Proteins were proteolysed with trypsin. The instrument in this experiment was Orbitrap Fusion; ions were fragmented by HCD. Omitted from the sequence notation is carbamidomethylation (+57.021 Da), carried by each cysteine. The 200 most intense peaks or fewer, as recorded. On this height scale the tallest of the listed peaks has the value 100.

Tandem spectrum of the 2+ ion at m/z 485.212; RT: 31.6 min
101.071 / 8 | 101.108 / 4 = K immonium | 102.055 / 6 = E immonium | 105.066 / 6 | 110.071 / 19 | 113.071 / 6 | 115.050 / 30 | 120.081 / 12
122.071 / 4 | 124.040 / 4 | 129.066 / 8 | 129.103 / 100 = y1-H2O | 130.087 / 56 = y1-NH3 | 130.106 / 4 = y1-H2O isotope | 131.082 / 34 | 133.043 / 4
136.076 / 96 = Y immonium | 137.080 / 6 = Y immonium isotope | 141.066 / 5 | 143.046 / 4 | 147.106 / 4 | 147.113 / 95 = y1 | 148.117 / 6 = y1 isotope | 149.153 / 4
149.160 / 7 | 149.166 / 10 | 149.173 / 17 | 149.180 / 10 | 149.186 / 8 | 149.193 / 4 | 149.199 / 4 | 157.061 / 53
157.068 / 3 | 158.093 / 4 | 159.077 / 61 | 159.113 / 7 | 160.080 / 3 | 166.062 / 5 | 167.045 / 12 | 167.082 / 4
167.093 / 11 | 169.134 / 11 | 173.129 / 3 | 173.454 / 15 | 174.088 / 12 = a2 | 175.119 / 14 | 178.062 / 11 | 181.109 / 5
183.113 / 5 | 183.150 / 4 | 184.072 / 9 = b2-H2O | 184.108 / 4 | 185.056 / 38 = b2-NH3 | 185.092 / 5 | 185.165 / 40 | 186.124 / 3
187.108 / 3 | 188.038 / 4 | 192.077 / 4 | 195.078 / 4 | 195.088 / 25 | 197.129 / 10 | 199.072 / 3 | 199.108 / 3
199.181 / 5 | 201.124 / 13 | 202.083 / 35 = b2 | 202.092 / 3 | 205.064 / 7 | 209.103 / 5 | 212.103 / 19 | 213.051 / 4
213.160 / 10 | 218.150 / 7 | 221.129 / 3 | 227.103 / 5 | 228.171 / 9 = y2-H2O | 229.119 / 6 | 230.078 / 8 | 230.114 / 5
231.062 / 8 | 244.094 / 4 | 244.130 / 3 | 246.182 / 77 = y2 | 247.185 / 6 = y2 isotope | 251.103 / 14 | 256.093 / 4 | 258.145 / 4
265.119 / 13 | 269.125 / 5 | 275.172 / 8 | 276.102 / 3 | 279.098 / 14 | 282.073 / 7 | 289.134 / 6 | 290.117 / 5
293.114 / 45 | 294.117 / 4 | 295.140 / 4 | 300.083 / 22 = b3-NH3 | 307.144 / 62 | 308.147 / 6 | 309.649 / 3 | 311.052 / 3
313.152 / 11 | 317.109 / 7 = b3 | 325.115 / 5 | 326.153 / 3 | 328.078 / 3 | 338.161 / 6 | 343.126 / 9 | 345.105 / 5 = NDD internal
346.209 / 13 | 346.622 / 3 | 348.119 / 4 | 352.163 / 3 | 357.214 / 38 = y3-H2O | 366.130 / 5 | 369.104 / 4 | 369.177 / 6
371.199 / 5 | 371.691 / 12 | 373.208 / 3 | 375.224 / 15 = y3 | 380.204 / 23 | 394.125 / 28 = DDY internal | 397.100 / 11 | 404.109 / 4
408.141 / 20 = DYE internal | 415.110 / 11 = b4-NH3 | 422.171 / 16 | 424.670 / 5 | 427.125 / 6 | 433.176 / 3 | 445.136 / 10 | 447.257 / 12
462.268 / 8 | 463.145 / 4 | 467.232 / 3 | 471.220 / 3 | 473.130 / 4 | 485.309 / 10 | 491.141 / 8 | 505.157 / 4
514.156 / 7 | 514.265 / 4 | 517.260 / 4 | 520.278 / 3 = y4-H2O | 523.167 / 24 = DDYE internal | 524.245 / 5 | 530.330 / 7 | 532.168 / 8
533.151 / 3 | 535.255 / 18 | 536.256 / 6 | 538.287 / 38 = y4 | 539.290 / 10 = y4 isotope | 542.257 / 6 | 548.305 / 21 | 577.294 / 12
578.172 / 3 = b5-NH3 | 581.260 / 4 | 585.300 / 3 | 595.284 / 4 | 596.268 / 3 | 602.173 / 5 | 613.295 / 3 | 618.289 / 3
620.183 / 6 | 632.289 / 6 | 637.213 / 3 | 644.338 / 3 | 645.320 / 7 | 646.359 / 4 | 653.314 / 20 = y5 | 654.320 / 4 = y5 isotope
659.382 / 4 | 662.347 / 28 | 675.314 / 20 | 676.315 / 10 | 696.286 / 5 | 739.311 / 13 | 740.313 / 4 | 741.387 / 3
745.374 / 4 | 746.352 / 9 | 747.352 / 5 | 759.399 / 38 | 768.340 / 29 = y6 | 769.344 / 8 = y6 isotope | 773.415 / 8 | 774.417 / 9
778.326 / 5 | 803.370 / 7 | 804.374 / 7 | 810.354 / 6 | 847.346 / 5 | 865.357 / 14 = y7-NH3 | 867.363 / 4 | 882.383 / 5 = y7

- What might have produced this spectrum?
  * SNDDYEVK (confidence 0.99)

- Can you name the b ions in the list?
  b2 and b3.

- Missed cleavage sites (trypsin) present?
  It has none.

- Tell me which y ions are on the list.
  y1, y2, y3, y4, y5, y6 and y7.